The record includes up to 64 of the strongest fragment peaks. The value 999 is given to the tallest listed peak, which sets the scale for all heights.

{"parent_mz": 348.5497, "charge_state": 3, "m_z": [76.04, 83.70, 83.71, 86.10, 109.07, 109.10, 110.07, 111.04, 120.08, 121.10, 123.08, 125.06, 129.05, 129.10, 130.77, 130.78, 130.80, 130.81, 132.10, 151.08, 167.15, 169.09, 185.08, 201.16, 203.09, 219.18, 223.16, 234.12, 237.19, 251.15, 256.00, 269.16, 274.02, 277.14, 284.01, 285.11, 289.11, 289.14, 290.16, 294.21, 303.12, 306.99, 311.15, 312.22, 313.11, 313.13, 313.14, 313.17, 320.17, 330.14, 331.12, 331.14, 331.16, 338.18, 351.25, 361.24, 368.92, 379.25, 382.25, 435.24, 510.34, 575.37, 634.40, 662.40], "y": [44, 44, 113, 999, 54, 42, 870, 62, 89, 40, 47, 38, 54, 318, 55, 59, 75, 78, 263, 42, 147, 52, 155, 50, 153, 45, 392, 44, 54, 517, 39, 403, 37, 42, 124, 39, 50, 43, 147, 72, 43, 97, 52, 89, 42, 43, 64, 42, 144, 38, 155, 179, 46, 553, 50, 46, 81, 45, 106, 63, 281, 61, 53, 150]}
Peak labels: 132.10 = y1+ | 269.16 = y2+ | 382.25 = y3+ | 510.34 = y4+ | 251.15 = b2+ | 338.18 = b3+ | 435.24 = b4+ | 662.40 = b6+ | 320.17 = b3-H2O+ | 223.16 = a2+ | 634.40 = a6+ | 379.25 = int KLH | 575.37 = int PVKLH | 86.10 = Imm-L/I | 110.07 = Imm-H
Top hit: HISPVKLHL, probability 0.99
PTMs: none
Chemical formula: C49H82N14O11
Theoretical neutral mass: 1042.6287 Da
Precursor mass error: -1.4 ppm
Intensity explained: 58%
Bond coverage: 7 of 8
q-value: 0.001
Protein match: Intermembrane lipid transfer protein VPS13C (VPS13C, Q709C8)
Taxon: Homo sapiens
Order not fixed by the main ion series: H1-I2

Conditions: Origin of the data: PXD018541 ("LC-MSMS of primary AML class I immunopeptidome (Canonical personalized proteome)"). The origin of the sample is Homo sapiens. Sample details: material: leukemic blasts; clinical group: acute myeloid leukemia; extract: MHC class I peptides. No protease was used to prepare these peptides. Instrument: Q Exactive HF.